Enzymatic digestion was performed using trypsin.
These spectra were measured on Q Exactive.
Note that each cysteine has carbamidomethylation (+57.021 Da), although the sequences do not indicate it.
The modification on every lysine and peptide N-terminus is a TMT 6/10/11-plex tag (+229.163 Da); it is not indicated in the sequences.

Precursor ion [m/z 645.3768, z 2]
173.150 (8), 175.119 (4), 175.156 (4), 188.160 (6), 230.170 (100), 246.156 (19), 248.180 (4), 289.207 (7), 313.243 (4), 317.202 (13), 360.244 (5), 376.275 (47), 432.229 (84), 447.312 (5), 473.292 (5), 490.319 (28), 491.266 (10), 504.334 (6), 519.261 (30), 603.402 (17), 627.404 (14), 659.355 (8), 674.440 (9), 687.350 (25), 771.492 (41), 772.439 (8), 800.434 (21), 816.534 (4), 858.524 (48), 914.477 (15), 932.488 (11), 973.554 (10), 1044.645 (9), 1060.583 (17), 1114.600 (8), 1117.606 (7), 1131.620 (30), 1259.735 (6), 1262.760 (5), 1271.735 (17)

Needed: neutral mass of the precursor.
Subtract 1.00728 from the m/z and multiply the result by 2: 1288.739 Da.

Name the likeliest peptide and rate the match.
SDSPALNK, 99%

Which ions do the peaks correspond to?
230.170 cleaved tag; 289.207 a1; 317.202 b1; 376.275 y1; 432.229 b2; 473.292 y2-NH3; 490.319 y2; 491.266 a3; 519.261 b3; 603.402 y3; 659.355 a5; 674.440 y4; 687.350 b5; 771.492 y5; 772.439 a6; 800.434 b6; 858.524 y6; 914.477 b7; 973.554 y7

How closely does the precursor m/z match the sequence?
Compared with the calculated m/z (645.3769), the error amounts to -0.2 ppm.